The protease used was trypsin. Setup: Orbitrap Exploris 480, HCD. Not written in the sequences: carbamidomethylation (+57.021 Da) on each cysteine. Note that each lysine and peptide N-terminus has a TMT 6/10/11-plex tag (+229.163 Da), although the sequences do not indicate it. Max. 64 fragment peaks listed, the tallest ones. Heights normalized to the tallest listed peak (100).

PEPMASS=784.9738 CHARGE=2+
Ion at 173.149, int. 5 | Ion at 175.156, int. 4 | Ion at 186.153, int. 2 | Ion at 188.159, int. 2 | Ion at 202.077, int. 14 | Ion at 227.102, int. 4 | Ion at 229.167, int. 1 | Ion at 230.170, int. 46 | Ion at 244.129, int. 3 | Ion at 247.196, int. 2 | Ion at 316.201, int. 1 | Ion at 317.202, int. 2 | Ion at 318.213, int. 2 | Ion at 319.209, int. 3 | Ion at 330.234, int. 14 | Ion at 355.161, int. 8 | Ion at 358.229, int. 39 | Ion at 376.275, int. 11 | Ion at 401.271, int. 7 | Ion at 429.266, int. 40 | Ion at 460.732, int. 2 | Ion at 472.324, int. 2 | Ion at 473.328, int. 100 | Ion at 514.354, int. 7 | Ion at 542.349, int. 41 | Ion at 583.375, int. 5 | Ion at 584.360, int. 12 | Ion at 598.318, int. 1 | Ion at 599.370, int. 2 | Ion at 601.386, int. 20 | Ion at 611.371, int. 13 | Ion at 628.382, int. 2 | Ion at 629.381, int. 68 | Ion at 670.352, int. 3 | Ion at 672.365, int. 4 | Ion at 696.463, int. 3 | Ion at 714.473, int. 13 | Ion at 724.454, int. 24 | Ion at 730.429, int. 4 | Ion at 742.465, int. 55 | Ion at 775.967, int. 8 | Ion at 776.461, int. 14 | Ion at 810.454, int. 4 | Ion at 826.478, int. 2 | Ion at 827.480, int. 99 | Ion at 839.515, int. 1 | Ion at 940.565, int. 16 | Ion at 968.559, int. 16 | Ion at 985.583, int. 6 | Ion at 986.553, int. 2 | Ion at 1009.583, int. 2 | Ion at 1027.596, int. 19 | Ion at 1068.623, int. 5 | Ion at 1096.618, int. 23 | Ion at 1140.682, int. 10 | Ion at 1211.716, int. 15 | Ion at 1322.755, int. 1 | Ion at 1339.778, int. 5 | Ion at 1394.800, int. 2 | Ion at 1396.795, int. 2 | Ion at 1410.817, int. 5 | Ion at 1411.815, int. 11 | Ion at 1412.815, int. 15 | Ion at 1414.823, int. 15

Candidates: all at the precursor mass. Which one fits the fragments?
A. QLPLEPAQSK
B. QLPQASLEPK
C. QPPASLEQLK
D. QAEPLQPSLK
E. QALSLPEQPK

E. The matched b and y ions number 3 for A, 5 for B, 3 for C, 5 for D and 17 for E.

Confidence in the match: 99%
Peak annotations:
376.275 → y1
473.328 → y2
601.386 → y3
730.429 → y4
827.480 → y5
940.565 → y6
1027.596 → y7
1140.682 → y8
1211.716 → y9
358.229 → b1
429.266 → b2
542.349 → b3
629.381 → b4
742.465 → b5
839.515 → b6
968.559 → b7
1096.618 → b8
583.375 → y3-H2O
584.360 → y3-NH3
810.454 → y5-NH3
1009.583 → y7-H2O
611.371 → b4-H2O
724.454 → b5-H2O
330.234 → a1
401.271 → a2
514.354 → a3
714.473 → a5
1068.623 → a8
775.967 → prec-H2O++
776.461 → prec-NH3++
227.102 → PE internal
355.161 → PEQ internal
230.170 → cleaved tag